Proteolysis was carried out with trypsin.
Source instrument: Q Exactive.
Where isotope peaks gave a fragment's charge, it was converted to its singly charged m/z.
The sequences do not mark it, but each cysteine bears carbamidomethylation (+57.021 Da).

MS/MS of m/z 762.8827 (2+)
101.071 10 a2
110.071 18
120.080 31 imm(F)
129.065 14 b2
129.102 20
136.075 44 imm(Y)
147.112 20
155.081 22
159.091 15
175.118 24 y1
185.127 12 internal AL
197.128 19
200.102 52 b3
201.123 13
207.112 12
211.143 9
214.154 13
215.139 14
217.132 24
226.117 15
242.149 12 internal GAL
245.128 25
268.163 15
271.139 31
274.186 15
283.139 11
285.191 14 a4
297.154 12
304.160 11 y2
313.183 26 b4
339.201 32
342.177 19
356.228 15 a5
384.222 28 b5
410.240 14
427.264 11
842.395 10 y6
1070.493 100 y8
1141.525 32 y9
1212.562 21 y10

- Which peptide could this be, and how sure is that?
  AGALAAPMYFVEER, 0.99

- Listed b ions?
  b2, b3, b4 and b5.